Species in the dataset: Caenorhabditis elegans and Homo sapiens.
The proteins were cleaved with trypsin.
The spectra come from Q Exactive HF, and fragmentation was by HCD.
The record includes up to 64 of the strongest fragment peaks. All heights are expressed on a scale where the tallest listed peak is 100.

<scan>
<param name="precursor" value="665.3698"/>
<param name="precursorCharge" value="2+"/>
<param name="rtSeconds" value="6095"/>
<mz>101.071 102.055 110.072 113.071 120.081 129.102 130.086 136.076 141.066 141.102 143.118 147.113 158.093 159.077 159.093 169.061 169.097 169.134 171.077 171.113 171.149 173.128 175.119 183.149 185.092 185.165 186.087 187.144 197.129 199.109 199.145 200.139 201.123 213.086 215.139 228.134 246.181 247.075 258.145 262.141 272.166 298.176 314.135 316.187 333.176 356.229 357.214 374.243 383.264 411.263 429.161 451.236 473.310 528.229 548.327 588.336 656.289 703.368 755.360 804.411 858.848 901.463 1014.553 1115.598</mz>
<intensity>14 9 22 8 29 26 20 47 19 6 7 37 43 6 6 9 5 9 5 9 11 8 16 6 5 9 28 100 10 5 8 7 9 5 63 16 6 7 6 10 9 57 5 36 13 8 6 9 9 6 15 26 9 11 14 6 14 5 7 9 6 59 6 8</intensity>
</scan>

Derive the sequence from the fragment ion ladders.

The precursor at m/z 665.3698 with charge 2+ has a neutral mass of 1328.725 Da.

y-ion ladder, read starting at the C-terminus, from H2O plus a proton (19.018):
y1 147.113: +128.095 = K
y2 246.181: +99.068 = V
y3 374.243: +128.062 = Q
y4 473.310: +99.067 = V
y5 588.336: +115.026 = D
y6 703.368: +115.032 = D
y7 804.411: +101.043 = T
y8 901.463: +97.052 = P
y9 1014.553: +113.090 = L/I
y10 1115.598: +101.045 = T
Subtracting the last y ion from MH+: 214.13 = a gap, perhaps L/I + T

The b ions, taken from the N-terminus, build up from a proton (1.007):
b2 215.139: +214.132 = a gap, perhaps L/I + T
b3 316.187: +101.048 = T

Combined: [214.132 Da]TLPTDDVQVK. These steps give only the mass of each gap. Mass does not tell L from I, so L stands for either.

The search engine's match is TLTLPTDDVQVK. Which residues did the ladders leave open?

214.132: TL, 214.132 by calculation
Whole peptide: calculated 1328.719 Da, measured 1328.725.

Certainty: very strong, 99%
Fragment annotation:
y1	147.113
y2	246.181
y3	374.243
y4	473.310
y5	588.336
y6	703.368
y7	804.411
y8	901.463
y8²⁺	451.236
y9	1014.553
y10	1115.598
b2	215.139
b3	316.187
y1-H2O	129.102
y1-NH3	130.086
y3-H2O	356.229
y3-NH3	357.214
b2-H2O	197.129
b3-H2O	298.176
b4-H2O	411.263
a2	187.144
internal PT-CO	171.113
internal PT	199.109
internal VQ-CO	200.139
internal VQ	228.134
internal PTD	314.135
internal PTDD	429.161
internal PTDDV	528.229
internal PTDDVQ	656.289
immonium Q	101.071